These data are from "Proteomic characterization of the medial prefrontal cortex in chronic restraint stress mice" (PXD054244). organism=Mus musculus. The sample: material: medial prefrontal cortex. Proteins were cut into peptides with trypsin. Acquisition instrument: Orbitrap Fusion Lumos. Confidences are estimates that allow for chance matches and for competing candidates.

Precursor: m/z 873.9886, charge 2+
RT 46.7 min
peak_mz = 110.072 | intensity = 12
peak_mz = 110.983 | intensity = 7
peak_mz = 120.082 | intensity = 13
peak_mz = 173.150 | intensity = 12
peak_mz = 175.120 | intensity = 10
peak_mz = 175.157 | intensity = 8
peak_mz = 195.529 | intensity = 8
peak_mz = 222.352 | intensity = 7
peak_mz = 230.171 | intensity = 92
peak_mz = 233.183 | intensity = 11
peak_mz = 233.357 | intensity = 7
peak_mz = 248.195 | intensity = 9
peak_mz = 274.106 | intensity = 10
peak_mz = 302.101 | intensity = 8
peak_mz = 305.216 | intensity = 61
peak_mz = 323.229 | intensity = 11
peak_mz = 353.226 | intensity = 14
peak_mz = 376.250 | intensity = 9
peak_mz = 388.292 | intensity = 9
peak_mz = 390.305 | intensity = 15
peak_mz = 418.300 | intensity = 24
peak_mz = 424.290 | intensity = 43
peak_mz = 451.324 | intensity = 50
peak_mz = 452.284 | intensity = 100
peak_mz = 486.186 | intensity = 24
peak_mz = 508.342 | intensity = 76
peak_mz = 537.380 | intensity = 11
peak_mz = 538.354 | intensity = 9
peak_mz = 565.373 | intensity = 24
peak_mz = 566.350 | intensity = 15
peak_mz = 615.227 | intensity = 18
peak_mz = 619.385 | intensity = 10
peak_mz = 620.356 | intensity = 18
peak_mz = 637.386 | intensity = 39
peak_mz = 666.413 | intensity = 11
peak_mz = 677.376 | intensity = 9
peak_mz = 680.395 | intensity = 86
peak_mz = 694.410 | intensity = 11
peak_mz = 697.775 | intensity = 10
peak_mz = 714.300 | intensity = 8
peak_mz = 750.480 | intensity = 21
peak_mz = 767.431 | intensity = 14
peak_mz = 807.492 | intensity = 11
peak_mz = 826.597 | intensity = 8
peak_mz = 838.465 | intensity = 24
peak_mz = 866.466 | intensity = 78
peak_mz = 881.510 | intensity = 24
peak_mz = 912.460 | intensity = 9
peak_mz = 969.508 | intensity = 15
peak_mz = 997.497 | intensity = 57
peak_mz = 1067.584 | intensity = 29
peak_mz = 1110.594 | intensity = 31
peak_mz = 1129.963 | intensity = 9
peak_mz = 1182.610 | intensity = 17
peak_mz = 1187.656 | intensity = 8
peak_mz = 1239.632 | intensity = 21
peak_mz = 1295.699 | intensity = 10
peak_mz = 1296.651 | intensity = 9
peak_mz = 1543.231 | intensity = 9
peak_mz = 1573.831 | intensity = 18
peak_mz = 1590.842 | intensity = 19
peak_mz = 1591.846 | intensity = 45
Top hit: [TMTpro]-FIDGEMLEGK[TMTpro]
Probability correct: 99%
PTMs: a TMTpro tag on the N-terminus and a TMTpro tag on K10
Chemical formula: C66[13C]14H129N13[15N]4O23S
Calculated monoisotopic mass: 1745.9519 Da
Matched intensity: 62%
Cleavages seen: 8 of 9
From protein: Histone-lysine N-methyltransferase SETD7 (Setd7, Q8VHL1)
Position in protein: 159-168
Organism: Mus musculus
Precursor neutral mass: 1745.963 Da
What each peak is: 120.08 (F immonium), 302.10 (internal DGE), 305.22 (tag ion), 424.29 (a1), 451.32 (y1), 452.28 (b1), 508.34 (y2), 537.38 (a2), 565.37 (b2), 619.39 (y3-18), 620.36 (y3-17), 637.39 (y3), 680.40 (b3), 750.48 (y4), 838.47 (a5), 866.47 (b5), 881.51 (y5), 969.51 (a6), 997.50 (b6), 1067.58 (y7), 1110.59 (b7), 1182.61 (y8), 1239.63 (b8), 1295.70 (y9), 1296.65 (b9)